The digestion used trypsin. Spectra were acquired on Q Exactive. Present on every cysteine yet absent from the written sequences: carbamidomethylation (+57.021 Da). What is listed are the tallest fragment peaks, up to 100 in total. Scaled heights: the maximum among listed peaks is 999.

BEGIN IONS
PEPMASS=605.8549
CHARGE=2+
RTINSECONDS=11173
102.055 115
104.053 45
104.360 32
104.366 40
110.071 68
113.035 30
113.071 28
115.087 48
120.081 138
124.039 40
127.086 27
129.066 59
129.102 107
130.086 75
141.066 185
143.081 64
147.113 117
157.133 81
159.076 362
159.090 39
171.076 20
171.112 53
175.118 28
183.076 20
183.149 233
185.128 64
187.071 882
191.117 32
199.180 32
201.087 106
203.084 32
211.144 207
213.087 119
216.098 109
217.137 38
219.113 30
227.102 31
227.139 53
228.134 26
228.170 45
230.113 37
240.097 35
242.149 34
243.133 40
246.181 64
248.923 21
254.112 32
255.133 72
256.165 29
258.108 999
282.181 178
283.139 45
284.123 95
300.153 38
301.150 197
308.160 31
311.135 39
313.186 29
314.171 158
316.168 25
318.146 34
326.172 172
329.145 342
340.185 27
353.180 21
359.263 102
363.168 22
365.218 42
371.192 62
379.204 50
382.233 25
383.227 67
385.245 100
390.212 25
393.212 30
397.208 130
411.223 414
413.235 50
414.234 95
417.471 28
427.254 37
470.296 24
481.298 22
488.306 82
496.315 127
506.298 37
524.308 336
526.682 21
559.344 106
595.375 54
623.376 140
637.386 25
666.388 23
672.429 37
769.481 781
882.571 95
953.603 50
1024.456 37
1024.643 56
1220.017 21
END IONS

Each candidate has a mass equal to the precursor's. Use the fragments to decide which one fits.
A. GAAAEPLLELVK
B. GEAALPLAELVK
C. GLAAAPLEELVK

Answer: B
Series b and y, matched ions: 6 for A, 14 for B and 7 for C.

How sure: very strong, 99%
Explained peaks:
m/z 147.113: y1
m/z 246.181: y2
m/z 359.263: y3
m/z 488.306: y4
m/z 559.344: y5
m/z 672.429: y6
m/z 769.481: y7
m/z 385.245: y7^2
m/z 882.571: y8
m/z 953.603: y9
m/z 1024.643: y10
m/z 187.071: b2
m/z 258.108: b3
m/z 329.145: b4
m/z 129.102: y1-H2O
m/z 130.086: y1-NH3
m/z 228.170: y2-H2O
m/z 470.296: y4-H2O
m/z 240.097: b3-H2O
m/z 311.135: b4-H2O
m/z 159.076: a2
m/z 230.113: a3
m/z 301.150: a4
m/z 115.087: internal AA-CO
m/z 143.081: internal AA
m/z 157.133: internal AL-CO
m/z 183.076: internal EA-H2O
m/z 183.149: internal LP-CO
m/z 185.128: internal AL
m/z 201.087: internal EA
m/z 211.144: internal LP
m/z 243.133: internal EL
m/z 256.165: internal AAL
m/z 282.181: internal ALP
m/z 314.171: internal LAE
m/z 411.223: internal PLAE
m/z 427.254: internal LAEL
m/z 524.308: internal PLAEL
m/z 623.376: internal PLAELV
m/z 102.055: Imm-E